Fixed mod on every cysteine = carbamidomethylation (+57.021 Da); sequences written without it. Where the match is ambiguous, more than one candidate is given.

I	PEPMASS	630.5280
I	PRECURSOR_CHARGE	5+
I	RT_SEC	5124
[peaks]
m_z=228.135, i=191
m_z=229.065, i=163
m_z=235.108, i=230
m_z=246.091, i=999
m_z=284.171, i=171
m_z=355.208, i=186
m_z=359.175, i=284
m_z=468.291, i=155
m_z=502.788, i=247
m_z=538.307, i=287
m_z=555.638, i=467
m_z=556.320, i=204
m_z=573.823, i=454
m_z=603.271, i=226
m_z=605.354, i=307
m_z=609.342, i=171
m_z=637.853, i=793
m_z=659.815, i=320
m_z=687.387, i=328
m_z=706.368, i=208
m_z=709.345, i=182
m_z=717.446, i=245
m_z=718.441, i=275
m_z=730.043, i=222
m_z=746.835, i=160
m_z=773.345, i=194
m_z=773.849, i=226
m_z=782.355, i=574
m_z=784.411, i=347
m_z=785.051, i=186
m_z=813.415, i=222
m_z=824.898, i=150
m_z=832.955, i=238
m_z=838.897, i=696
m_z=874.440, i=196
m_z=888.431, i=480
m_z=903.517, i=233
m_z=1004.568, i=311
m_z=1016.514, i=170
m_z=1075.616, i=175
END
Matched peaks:
| m/z | ion |
|---|---|
| 228.14 | int. NI |
| 229.07 | b2-NH3 |
| 246.09 | b2 |
| 284.17 | y2 |
| 355.21 | y3 |
| 359.18 | b3 |
| 468.29 | y4 |
| 502.79 | y9²⁺ |
| 538.31 | y10²⁺ |
| 573.82 | y11²⁺ |
| 605.35 | y5 |
| 609.34 | y12²⁺ |
| 637.85 | y13²⁺ |
| 687.39 | y14²⁺ |
| 718.44 | y6 |
| 746.84 | b13²⁺ |
| 773.35 | b14-H2O²⁺ |
| 773.85 | b14-NH3²⁺ |
| 782.36 | b14²⁺ |
| 838.90 | b15²⁺ |
| 888.43 | b16²⁺ |
| 903.52 | y8 |
| 1004.57 | y9 |
ID: MNIPVFHDDQHGTAIVVGAAATNALHIAHK (99%)
PTMs: none; Share of listed intensity explained: 66%; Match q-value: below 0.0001; From protein: Malate dehydrogenase (Oxaloacetate-decarboxylating) (NADP(+))., Phosphate acetyltransferase (Pden_2224, A1B472); Neutral mass: 3147.604 Da

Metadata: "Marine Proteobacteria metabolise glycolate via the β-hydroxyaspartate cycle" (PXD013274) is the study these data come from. This sample is of Paracoccus denitrificans PD1222 origin. Conditions of this sample: strain: PD1222; material: cells; time: mid-exponential phase; extract: SDS lysate, tryptic peptides (SP3). The peptides result from digestion with trypsin. The mass spectrometer used for acquisition was Q Exactive.